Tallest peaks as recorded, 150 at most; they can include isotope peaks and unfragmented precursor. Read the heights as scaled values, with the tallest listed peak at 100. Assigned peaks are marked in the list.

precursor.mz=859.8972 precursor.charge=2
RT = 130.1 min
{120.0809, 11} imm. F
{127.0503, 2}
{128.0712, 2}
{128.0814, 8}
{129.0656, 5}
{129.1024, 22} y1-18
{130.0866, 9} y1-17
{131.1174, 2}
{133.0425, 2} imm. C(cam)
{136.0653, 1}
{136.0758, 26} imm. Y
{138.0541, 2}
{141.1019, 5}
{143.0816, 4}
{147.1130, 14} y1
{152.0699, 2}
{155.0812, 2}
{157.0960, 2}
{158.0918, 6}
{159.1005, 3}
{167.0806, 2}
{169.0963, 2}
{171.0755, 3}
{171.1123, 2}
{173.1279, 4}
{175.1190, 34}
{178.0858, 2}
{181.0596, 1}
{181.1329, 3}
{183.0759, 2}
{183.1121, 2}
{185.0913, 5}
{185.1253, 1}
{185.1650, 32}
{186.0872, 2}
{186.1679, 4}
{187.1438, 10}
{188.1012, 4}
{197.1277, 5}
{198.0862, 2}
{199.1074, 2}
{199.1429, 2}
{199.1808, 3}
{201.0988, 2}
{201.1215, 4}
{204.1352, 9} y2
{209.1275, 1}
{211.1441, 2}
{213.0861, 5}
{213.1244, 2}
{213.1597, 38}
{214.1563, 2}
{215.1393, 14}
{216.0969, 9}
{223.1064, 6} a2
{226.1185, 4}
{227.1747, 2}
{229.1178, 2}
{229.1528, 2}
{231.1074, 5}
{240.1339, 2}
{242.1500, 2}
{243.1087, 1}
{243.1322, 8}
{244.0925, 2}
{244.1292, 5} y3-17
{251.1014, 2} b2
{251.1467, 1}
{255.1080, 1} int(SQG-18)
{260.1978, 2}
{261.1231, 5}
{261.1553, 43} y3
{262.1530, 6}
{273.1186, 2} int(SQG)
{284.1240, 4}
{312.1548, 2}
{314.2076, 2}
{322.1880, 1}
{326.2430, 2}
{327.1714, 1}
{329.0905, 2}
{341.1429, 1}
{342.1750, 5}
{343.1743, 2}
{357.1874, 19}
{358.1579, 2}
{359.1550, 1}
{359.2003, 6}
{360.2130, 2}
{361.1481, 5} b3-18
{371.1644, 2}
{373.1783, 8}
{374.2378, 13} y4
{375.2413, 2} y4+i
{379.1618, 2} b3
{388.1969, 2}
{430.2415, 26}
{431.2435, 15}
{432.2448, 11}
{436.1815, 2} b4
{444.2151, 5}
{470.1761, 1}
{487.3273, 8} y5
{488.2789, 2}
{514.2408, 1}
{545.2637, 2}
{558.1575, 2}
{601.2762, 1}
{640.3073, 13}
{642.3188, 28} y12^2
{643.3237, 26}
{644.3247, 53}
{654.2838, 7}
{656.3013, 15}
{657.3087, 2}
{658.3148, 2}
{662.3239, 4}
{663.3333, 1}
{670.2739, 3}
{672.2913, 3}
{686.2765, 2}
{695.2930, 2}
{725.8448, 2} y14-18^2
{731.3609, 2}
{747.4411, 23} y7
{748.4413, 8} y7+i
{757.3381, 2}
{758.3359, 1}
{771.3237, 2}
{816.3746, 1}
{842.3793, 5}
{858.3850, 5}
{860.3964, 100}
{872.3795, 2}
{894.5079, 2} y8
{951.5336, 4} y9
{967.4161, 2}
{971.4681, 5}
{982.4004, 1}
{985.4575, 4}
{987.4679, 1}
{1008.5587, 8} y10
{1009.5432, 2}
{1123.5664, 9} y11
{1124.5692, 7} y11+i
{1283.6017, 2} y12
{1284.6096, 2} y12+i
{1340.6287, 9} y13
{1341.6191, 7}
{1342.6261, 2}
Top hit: YSQGC(+57.02)DGGFPYLIGGK
Match confidence: 0.99
Formula: C77H111N19O24S | Precursor error: +1.7 ppm | Intensity explained: 29% | Bonds covered: 13 of 15 | Protein: Dipeptidyl peptidase 1 (CTSC, H0ZRP9) | Position in protein: 355-370 | Organism: Taeniopygia guttata | Neutral mass: 1717.780 Da | Order not shown by the fragments: Y1-S2, P10-Y11

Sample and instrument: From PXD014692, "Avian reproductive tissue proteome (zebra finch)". The analysed material came from Taeniopygia guttata. Sample details: run type: fraction series; extract: RIPA buffer protein extract, SDS-PAGE in-gel tryptic digest. The enzyme used for digestion was trypsin. Data were collected with HCD fragmentation on Q Exactive.